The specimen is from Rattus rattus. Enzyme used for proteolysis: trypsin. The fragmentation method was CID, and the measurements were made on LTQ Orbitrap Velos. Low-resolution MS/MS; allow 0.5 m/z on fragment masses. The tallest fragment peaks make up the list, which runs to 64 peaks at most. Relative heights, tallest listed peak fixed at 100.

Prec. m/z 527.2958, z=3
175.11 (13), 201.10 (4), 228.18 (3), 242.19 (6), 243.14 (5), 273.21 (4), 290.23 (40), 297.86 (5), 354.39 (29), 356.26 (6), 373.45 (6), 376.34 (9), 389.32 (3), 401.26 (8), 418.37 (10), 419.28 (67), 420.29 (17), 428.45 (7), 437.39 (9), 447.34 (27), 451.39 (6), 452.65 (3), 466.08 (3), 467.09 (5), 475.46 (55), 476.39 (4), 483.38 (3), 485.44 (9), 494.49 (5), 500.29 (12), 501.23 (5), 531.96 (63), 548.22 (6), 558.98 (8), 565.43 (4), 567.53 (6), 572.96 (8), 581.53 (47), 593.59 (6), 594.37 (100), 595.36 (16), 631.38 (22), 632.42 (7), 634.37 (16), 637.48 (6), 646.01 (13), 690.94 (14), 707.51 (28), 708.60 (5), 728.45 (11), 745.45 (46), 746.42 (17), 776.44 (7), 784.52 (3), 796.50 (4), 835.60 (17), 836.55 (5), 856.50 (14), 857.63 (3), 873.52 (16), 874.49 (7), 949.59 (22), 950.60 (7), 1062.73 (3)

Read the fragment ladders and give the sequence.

Precursor: m/z 527.2958; charge: 3+; neutral mass: 1578.866 Da.

y series, read from the C-terminus, beginning at water plus a proton (19.018):
y1 175.11: +156.09 = R
y2 290.23: +115.12 = D
y3 419.28: +129.05 = E
y5 631.38: +212.10 = a gap that fits D + P, or L/I + V (order open)
y6 745.45: +114.07 = N
y7 873.52: +128.07 = Q
Mass difference, last y ion to MH+: 706.35 = a stretch that the mass alone does not identify

b ions in order from the N-terminus, measured from a proton (1.007):
b1 376.34: +375.33 = A with the terminal +304.21
b2 447.34: +71.00 = A
b3 594.37: +147.03 = F
b4 707.51: +113.14 = L/I
b5 835.60: +128.09 = Q
b6 949.59: +113.99 = N
b7 1062.73: +113.14 = L/I

Between the cleavages of b 1062.73 and y 419.28, by the precursor mass: 98.87 = V

Peptide: (itraq8)-AAFLQNLVEDR | calculated mass: 1578.867 Da. The ladders do not distinguish L from I.

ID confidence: very high, 99%
Fragment matches:
y1	175.11
y2	290.23
y3	419.28
y5	631.38
y6	745.45
y6^2	373.45
y7	873.52
y7^2	437.39
y9^2	567.53
b1	376.34
b2	447.34
b3	594.37
b4	707.51
b4^2	354.39
b5	835.60
b5^2	418.37
b6	949.59
b6^2	475.46
b7	1062.73
b7^2	531.96
b8^2	581.53
b9^2	646.01
y2-NH3	273.21
y3-H2O	401.26
y4-H2O	500.29
y6-NH3	728.45
y7-NH3	856.50
y3 iso1	420.29
y4-H2O iso1	501.23
b3 iso1	595.36
y5 iso1	632.42
b4 iso1	708.60
y6 iso1	746.42
b5 iso1	836.55
y7-NH3 iso1	857.63
y7 iso1	874.49
b6 iso1	950.60